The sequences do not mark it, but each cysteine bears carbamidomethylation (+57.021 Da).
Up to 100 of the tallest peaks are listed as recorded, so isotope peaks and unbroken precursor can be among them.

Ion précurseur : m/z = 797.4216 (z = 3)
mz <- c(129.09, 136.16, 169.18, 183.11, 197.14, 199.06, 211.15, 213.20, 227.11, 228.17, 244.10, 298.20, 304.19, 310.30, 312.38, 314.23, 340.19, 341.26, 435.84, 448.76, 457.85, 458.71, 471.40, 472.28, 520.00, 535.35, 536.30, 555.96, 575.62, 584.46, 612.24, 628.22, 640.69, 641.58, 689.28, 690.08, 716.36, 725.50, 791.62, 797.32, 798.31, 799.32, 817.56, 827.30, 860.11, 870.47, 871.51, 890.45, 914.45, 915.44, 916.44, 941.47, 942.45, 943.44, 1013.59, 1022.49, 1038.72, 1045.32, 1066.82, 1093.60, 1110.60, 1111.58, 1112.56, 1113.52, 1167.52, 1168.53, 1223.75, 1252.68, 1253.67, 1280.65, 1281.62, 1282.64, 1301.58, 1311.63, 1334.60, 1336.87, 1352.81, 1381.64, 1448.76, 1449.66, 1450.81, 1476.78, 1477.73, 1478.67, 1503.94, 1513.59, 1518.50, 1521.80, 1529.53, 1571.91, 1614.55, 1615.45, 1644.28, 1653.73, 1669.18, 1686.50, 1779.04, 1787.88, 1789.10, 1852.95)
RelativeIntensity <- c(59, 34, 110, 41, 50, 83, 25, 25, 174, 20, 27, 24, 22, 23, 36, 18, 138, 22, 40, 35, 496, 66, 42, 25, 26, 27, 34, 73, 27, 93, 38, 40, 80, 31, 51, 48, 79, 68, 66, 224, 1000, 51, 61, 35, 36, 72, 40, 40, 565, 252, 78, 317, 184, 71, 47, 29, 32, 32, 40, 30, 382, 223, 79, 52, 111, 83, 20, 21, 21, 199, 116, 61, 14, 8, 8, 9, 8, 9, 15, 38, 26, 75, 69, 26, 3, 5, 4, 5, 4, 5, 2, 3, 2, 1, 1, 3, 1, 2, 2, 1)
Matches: {"AMRGIVNGAAPELPVPTGGPMAGAR": "90%"}
Chemical formula: C102H172N32O30S2 | Calculated monoisotopic mass: 2389.2359 Da | Intensity explained: 56% | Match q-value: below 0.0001 | Protein match: V-type proton ATPase subunit B, brain isoform (Atp6v1b2, P62814) | Species: Mus musculus | Precursor neutral mass: 2389.243 Da | Order taken from the database: A1-V6, N7-A9, G18-R25
Assigned peaks: 435.84 [b9++], 457.85 [y10++], 471.40 [b10++], 520.00 [b11++], 555.96 [y12++], 584.46 [b12++], 612.24 [y13++], 628.22 [b6], 640.69 [b13++], 689.28 [b14++], 716.36 [y8], 725.50 [y15++], 791.62 [parent-H2O+++], 817.56 [y9], 870.47 [b9], 871.51 [b9 13C], 914.45 [y10], 915.44 [y10 13C], 941.47 [b10], 942.45 [b10 13C], 1013.59 [y11], 1038.72 [b11], 1093.60 [y12-NH3], 1110.60 [y12], 1111.58 [y12 13C], 1167.52 [b12], 1168.53 [b12 13C], 1223.75 [y13], 1280.65 [b13], 1281.62 [b13 13C], 1449.66 [y15], 1450.81 [y15 13C], 1476.78 [b15], 1477.73 [b15 13C]

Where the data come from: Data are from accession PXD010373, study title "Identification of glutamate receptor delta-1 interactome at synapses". Species sampled: Mus musculus. Recorded for this sample: strain: Swiss; material: brain synaptic membrane fraction; time: postnatal day 15; extract: immunoprecipitation, on-bead tryptic digest. The proteins underwent trypsin digestion. Instrument and fragmentation method: Orbitrap Fusion Lumos, HCD. Expect fragment mass errors of up to 0.5 m/z.